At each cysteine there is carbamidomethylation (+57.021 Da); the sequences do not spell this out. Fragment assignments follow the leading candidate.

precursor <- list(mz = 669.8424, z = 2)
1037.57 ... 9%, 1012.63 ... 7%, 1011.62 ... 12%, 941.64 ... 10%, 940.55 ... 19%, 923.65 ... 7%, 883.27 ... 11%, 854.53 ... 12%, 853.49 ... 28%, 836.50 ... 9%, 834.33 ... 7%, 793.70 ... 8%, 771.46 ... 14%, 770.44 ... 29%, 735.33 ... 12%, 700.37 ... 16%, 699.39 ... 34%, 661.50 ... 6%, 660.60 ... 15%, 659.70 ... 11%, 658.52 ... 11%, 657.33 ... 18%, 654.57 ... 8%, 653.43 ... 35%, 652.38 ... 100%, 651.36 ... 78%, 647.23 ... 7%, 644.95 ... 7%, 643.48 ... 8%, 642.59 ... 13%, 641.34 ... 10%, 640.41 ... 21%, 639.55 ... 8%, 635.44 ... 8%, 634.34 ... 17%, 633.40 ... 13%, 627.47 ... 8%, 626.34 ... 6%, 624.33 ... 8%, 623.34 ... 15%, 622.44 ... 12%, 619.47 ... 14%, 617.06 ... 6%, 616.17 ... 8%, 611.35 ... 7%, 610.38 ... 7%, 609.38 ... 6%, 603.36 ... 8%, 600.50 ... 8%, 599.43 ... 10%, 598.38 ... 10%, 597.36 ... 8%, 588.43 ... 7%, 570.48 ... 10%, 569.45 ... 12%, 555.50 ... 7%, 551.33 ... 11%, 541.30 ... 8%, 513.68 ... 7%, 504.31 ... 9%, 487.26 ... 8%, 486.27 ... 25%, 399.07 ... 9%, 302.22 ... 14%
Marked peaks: 302.22 -> y2, 486.27 -> y4, 487.26 -> y4 13C, 541.30 -> a6, 551.33 -> b6-H2O, 569.45 -> b6, 610.38 -> y12-H2O^2, 619.47 -> y12^2, 622.44 -> b7-H2O, 640.41 -> b7, 641.34 -> b7 13C, 699.39 -> y6, 700.37 -> y6 13C, 770.44 -> y7, 771.46 -> y7 13C, 836.50 -> b9-NH3, 853.49 -> b9, 854.53 -> b9 13C, 940.55 -> y9, 941.64 -> y9 13C, 1011.62 -> y10, 1012.63 -> y10 13C, 1037.57 -> b11
Assignment: TPEAGLAGRPSPW
Match confidence: confident
Mass error: -1.9 ppm; Intensity explained: 38%; Backbone bonds with an ion: 7 of 12; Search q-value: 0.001; Species: Homo sapiens; Neutral mass: 1337.670 Da; Order not fixed by the main ion series: P2-E3, G5-L6, G8-R9, P10-S11, P12-W13

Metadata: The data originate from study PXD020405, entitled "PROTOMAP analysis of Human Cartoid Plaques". Organism of origin: Homo sapiens. The sample: material: carotid atherosclerotic plaque tissue; clinical group: carotid atherosclerosis; method: SDS-PAGE in-gel tryptic digest, label-free LC-MS/MS; fraction: gel band 11. The protease here was trypsin. Fragmentation technique: CID. Fragment tolerance: 0.5 m/z.